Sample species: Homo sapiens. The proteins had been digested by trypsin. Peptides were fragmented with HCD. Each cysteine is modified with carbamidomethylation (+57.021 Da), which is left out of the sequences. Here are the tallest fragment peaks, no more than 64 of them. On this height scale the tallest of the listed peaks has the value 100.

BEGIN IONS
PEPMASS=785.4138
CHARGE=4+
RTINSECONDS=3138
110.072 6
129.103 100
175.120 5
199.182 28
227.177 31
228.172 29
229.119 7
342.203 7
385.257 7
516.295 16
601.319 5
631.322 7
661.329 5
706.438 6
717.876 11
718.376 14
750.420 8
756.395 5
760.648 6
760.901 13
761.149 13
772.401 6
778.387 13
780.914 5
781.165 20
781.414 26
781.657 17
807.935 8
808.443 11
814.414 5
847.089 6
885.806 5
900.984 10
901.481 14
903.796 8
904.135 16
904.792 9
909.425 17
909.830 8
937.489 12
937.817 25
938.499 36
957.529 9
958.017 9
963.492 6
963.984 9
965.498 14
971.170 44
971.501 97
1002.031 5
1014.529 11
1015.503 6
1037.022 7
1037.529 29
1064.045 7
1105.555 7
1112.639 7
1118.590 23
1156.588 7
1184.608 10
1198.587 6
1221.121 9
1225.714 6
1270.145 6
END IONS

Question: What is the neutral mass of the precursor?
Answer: Result 3137.626 Da; calc: (m/z − 1.00728) × 4.

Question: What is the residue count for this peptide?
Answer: 27 residues.

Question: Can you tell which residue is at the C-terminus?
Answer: Residue: arginine (R).

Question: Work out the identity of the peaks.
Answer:
110.072,imm(H)
175.120,y1+
228.172,b2+
342.203,internal-IVE
516.295,y5+
631.322,y6+
661.329,y11++
717.876,y12++
718.376,y12++ M+1
760.648,y26++++
760.901,y26++++ M+1
761.149,y26++++ M+2
778.387,y7+
780.914,prec-H2O++++
781.165,prec-NH3++++
781.414,prec-NH3++++ M+1
847.089,y21+++
900.984,b16-NH3++
901.481,b16-NH3++ M+1
903.796,y23+++
904.135,y23+++ M+1
909.425,y8+
937.489,y24+++
937.817,y24+++ M+1
963.492,y16++
971.170,y25+++
971.501,y25+++ M+1
1037.022,y17++
1037.529,y9+
1105.555,y18++
1184.608,y10+
1270.145,y21++

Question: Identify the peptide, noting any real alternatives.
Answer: VKTTGIVETHFTFKDLHFKMFDVGGQR (prob. 0.99)